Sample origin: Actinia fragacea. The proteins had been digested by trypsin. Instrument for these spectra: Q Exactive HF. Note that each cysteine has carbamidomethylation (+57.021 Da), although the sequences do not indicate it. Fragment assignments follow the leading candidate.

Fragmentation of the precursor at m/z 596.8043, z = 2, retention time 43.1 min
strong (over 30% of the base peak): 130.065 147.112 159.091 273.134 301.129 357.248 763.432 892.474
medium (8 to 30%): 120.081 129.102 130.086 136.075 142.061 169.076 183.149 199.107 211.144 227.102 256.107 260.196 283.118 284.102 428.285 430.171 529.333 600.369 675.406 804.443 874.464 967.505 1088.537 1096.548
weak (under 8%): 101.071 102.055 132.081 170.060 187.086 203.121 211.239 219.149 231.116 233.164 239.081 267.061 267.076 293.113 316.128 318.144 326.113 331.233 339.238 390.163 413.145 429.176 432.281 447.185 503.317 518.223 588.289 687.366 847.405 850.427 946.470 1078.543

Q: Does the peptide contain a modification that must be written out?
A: No modifications to list.

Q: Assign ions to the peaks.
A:
y1+: 147.112
y2+: 260.196
y3+: 357.248
y4+: 428.285
y5+: 529.333
y6+: 600.369
y7+: 763.432
y8+: 892.474
b2+: 301.129
b3+: 430.171
y1-H2O+: 129.102
y1-NH3+: 130.086
y3-H2O+: 339.238
y8-H2O+: 874.464
b2-H2O+: 283.118
b2-NH3+: 284.102
b3-NH3+: 413.145
a2+: 273.134
precursor-NH3++: 588.289
PI-CO internal: 183.149
PI internal: 211.144
EY internal: 293.113
WE internal: 316.128
Imm-E: 102.055
Imm-Y: 136.075
Imm-W: 159.091

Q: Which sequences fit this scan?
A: NWEYATAPIK (99%)

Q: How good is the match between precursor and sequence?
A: Theory gives m/z 596.8035; the error is then +1.4 ppm.

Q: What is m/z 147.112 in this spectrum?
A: Assignment for m/z 147.112: y1+, i.e. the last residue (K), charge 1+.

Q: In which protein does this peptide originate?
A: MAM and LDL-receptor class A domain-containing protein 2-like (LOC116297172, A0A6P8I808, Actinia tenebrosa), residues 2326 to 2335.